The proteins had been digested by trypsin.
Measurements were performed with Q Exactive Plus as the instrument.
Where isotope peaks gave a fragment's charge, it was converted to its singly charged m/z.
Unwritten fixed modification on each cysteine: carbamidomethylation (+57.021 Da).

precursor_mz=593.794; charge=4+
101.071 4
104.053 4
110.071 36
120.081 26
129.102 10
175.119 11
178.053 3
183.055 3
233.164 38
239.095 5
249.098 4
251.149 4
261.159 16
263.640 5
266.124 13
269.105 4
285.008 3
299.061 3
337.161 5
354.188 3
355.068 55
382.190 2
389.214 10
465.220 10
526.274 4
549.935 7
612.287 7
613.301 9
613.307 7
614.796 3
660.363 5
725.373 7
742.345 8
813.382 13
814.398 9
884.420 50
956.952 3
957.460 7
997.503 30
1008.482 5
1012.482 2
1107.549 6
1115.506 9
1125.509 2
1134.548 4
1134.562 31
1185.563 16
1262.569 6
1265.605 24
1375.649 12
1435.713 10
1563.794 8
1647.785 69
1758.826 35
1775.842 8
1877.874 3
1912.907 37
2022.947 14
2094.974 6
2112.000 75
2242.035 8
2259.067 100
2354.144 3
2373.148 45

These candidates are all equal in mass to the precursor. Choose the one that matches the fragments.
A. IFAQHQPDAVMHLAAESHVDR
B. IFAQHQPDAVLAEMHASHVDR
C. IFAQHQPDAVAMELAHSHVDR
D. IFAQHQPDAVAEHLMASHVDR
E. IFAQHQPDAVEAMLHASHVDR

IFAQHQPDAVMHLAAESHVDR, labeled A. Totals of matched b and y ions: 24 for A, 18 for B, 18 for C, 18 for D and 18 for E.

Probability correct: 99%
Explained peaks:
175.119 y1
389.214 y3
526.274 y4
263.640 y4 2+
613.307 y5
742.345 y6
813.382 y7
884.420 y8
997.503 y9
1134.562 y10
1265.605 y11
1435.713 y13
1647.785 y15
549.935 y15 3+
1775.842 y16
1912.907 y17
956.952 y17 2+
2112.000 y19
2259.067 y20
261.159 b2
725.373 b6
1008.482 b9
1107.549 b10
1375.649 b12
1758.826 y16-NH3
2022.947 y18-H2O
1012.482 y18-NH3 2+
2094.974 y19-NH3
2242.035 y20-NH3
354.188 b6-H2O 2+
233.164 a2
251.149 HL internal
266.124 QH internal
269.105 MH internal
337.161 AQH internal
382.190 MHL internal
465.220 AQHQ internal
101.071 Q immonium
104.053 M immonium
110.071 H immonium
120.081 F immonium
957.460 y17 2+ isotope